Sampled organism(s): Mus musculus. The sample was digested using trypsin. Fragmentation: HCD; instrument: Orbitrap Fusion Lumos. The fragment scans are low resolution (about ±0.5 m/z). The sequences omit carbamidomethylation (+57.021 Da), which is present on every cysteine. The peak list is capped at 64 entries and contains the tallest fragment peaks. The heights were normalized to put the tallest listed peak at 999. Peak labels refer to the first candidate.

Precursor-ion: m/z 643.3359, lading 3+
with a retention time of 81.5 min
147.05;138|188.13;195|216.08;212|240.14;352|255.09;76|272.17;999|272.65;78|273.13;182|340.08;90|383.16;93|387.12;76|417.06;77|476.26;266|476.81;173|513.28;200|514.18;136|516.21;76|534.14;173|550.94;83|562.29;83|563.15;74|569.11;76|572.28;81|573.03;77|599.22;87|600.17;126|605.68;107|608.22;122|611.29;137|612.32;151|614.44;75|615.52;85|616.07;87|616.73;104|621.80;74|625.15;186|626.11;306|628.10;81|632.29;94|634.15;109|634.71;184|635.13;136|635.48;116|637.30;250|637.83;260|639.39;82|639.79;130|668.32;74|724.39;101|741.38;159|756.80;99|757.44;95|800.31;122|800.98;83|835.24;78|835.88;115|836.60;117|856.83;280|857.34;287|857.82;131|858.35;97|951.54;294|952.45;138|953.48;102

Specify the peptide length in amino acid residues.
18 residues in total.

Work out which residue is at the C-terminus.
Lysine, written K.

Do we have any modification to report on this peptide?
Yes: oxidation on M6.

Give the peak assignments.
147.05: y1, 513.28: y4, 612.32: y5, 741.38: y6, 951.54: y8, 562.29: y10++, 611.29: y11++, 639.79: y12++, 856.83: y16++, 216.08: b2, 417.06: b4, 724.39: y6-NH3, 634.15: b6-NH3, 188.13: a2, 756.80: b15++ or y14++, 637.30: p-H2O+++, 952.45: y8 13C

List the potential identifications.
NTNSSM(+15.99)GPATPLEVPLRK, confident, 99%

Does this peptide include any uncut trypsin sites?
The sequence shows 1: after R17.